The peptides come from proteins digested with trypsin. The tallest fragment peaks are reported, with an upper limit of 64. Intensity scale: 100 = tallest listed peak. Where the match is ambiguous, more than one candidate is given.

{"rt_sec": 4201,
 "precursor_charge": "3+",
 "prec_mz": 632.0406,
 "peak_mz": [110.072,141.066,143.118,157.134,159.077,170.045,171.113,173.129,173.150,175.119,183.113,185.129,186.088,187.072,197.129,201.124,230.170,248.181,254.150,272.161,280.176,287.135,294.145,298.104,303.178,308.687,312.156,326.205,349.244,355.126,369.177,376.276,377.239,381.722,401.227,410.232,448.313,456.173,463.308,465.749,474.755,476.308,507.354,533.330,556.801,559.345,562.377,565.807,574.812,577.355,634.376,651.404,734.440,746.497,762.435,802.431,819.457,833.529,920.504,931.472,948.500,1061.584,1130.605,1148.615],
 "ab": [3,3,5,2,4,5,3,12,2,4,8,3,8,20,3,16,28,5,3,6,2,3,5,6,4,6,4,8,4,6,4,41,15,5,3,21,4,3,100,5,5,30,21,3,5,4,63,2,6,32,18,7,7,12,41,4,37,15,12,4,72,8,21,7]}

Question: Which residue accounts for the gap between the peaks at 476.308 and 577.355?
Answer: The residue matching the gap of 101.047 is threonine (T), residue mass 101.048.

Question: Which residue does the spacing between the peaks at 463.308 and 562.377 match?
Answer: A residue mass of 99.068, that of valine (V), matches the observed gap of 99.069.

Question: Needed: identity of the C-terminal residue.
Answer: Lysine, K.

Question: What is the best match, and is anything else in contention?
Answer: [TMT6plex]-FVTGQGEISLAVSK[TMT6plex]
Confidence: very strong, 99%
Close rivals: none found

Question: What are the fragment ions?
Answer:
463.308 y2
948.500 b7
562.377 y3
762.435 b5
376.276 y1
819.457 b6
577.355 b3
476.308 b2
230.170 whole tag
1130.605 b9-H2O
187.072 GE internal
634.376 b4
201.124 VT internal
377.239 b1
833.529 y6
920.504 a7
746.497 y5
173.129 VT-CO internal
183.113 VT-H2O internal
186.088 GQ internal
1061.584 b8
1148.615 b9
734.440 a5
272.161 SLA internal
143.118 AV-CO internal
931.472 b7-NH3
559.345 b3-H2O
159.077 TG internal
349.244 a1
802.431 b6-NH3
448.313 a2
185.129 LA internal
141.066 TG-H2O internal
254.150 SLA-H2O internal
171.113 AV internal
287.135 TGQ internal
157.134 LA-CO internal

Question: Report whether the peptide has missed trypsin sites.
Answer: Missed cleavages: none.

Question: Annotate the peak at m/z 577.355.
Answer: Identity of m/z 577.355: b3 - the first 3 residues (FVT), charge 1+.